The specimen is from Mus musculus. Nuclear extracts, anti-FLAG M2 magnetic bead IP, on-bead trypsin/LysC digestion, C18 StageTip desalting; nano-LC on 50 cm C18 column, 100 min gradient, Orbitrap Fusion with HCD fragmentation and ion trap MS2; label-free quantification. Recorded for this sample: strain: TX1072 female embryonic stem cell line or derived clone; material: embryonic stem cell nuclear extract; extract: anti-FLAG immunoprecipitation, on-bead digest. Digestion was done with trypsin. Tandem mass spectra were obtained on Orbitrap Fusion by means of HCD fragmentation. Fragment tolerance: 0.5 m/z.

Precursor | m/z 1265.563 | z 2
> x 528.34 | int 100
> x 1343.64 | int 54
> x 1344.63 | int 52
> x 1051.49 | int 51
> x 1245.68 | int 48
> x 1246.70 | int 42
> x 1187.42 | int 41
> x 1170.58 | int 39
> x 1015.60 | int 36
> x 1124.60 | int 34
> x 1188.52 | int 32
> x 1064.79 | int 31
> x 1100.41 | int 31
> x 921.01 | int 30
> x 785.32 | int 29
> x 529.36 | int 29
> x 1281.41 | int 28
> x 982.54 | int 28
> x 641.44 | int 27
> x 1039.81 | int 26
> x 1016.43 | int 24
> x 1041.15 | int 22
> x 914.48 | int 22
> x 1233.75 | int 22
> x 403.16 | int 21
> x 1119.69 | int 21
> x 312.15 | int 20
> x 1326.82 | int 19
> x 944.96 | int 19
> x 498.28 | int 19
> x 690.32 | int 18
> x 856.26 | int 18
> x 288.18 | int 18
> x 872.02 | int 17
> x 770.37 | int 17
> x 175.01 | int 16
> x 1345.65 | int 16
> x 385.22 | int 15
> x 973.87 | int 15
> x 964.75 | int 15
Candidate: TTEAPCSPGSQQPPS(ph)PDELPANVK
Probability correct: 98%
Mods: phosphorylation on S15
Monoisotopic mass: 2529.1094 Da
From protein: Isoform 1 of Protein scribble homolog (Scrib, Q80U72-1)
Position in protein: 1278-1301
Protein's organism: Mus musculus
Observed mass: 2529.111 Da
Order not fixed by the main ion series: T1-E3, P5-C6, P8-Q12, P13-S15, P16-D17, P20-K24
Ions assigned: 175.01 (a2+) | 385.22 (b4-H2O+) | 403.16 (b4+) | 528.34 (y5+) | 529.36 (y5+ isotope) | 641.44 (y6+) | 690.32 (b7+) | 770.37 (y7+) | 872.02 (y17-H3PO4++) | 921.01 (y17++) | 964.75 (y18++) | 982.54 (y9+) | 1015.60 (y20-H3PO4++) | 1051.49 (y10-H3PO4+ or y21-H3PO4++) | 1064.79 (y20++) | 1100.41 (y21++) | 1187.42 (b12+) | 1188.52 (b12+ isotope) | 1245.68 (y12-H3PO4+) | 1246.70 (y12-H3PO4+ isotope) | 1343.64 (y12+) | 1344.63 (y12+ isotope)